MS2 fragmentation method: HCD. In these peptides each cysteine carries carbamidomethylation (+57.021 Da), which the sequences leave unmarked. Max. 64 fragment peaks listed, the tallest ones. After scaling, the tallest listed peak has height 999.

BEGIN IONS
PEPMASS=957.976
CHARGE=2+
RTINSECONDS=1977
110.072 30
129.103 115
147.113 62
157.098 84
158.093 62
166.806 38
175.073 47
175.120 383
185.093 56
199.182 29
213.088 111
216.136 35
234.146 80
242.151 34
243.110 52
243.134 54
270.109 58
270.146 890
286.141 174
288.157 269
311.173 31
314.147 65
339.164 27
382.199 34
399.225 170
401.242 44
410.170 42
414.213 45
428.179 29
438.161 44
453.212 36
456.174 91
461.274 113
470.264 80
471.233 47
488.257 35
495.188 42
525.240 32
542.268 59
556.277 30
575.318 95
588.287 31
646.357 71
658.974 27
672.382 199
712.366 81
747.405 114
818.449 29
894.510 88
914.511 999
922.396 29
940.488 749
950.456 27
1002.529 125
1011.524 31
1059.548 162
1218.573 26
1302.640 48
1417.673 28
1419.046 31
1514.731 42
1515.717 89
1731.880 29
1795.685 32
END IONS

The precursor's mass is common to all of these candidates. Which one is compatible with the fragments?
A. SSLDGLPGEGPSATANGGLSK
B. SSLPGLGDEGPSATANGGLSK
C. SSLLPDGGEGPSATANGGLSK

Select C (SSLLPDGGEGPSATANGGLSK). The b and y ion matches total 11 for A, 11 for B and 15 for C.

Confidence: 0.99
Peak annotations: 270.146 b3-H2O+ | 288.157 b3+ | 1059.548 y12+ | 1002.529 y11+ | 129.103 y1-H2O+ | 747.405 y8+ | 461.274 y5+ | 575.318 y6+ | 456.174 internal PDGGE | 234.146 y2+ | 646.357 y7+ | 147.113 y1+ | 270.109 internal PDG | 243.110 internal ANG | 1302.640 y15+ | 175.073 b2+ | 401.242 b4+ | 1514.731 y17+ | 216.136 y2-H2O+ | 818.449 y9+ | 1417.673 y16+